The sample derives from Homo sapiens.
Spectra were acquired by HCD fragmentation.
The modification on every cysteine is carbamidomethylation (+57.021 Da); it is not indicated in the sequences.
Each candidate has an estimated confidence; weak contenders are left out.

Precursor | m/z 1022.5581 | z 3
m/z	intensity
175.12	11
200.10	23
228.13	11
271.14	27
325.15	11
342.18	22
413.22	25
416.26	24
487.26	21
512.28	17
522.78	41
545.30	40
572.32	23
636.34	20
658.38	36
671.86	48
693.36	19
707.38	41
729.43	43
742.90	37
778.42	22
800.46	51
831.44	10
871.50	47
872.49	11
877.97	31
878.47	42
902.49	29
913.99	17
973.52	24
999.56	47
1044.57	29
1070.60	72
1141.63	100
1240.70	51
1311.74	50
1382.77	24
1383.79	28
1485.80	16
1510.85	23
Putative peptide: AGHPVVAAQAAAVQAAAAQAAVAAQAAALEQLR, 99%
Modifications: none | Molecular formula: C132H221N43O41 | Theoretical neutral mass: 3064.6530 Da | Precursor error: -0.2 ppm | Residues whose order the peaks leave open: A1-Q9, Q31-L32
Peak assignments:
y(1)	175.12
int. AQ	200.10
int. VQ	228.13
int. AAQ	271.14
int. AAQA	342.18
y(3)	416.26
b(11)++	487.26
b(12)++	522.78
y(4)	545.30
b(13)++	572.32
b(14)++	636.34
y(5)	658.38
b(15)++	671.86
b(16)++	707.38
y(6)	729.43
b(17)++	742.90
b(18)++	778.42
y(7)	800.46
b(9)	831.44
y(8)	871.50
b(20)++	877.97
b(20)++ iso1	878.47
b(10)	902.49
b(11)	973.52
y(9)	999.56
b(12)	1044.57
y(10)	1070.60
y(11)	1141.63
y(12)	1240.70
y(13)	1311.74
y(14)	1382.77
y(15)	1510.85